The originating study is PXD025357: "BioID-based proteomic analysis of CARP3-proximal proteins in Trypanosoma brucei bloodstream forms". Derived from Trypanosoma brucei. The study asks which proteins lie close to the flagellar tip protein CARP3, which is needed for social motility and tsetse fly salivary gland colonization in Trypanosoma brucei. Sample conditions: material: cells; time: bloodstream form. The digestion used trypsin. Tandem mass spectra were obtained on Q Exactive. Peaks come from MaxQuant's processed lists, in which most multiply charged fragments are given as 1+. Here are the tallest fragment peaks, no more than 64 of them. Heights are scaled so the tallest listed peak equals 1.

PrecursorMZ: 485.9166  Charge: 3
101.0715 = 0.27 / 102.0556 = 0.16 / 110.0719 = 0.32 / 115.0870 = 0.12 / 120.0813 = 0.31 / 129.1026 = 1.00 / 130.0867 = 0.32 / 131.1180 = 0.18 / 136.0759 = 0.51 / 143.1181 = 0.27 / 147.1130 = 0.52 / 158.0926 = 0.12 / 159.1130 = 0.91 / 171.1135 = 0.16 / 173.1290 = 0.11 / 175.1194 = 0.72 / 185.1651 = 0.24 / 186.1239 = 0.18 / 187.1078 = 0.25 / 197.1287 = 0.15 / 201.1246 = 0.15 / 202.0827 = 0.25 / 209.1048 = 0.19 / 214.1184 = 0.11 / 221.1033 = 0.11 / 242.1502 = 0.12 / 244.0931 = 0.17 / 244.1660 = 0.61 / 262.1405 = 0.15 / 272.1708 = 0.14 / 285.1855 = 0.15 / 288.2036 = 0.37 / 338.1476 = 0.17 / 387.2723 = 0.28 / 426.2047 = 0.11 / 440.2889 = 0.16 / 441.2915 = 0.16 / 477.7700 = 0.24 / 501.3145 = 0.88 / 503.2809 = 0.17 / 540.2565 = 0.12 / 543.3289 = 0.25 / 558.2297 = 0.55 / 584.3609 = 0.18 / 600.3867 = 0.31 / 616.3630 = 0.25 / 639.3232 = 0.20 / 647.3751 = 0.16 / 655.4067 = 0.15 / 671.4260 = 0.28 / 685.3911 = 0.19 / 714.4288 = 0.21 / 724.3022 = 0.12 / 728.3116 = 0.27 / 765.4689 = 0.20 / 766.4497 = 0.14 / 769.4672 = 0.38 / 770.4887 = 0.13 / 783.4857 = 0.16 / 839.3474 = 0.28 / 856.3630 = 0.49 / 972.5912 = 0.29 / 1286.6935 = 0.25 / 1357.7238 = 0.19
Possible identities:
* AHEYGPSNVNVLR (secure)
Mods: none; Elemental formula: C63H98N20O20; Theoretical neutral mass: 1454.7266 Da; Explained intensity: 31%; Cleavages seen: 9 of 12; From protein: N-acetyltransferase subunit Nat1, putative (Tb10.70.1320, Q38B37); Location: 103-115; Organism: Trypanosoma brucei; Precursor neutral mass: 1454.728 Da; Order not shown by the fragments: A1-H2, Y4-G5, P6-S7
Fragment annotation:
  102.0556 Imm-E
  110.0719 Imm-H
  136.0759 Imm-Y
  158.0926 y1-NH3
  175.1194 y1
  209.1048 b2
  288.2036 y2
  338.1476 b3
  387.2723 y3
  501.3145 y4
  558.2297 b5
  600.3867 y5
  714.4288 y6
  724.3022 b7-H2O
  856.3630 b8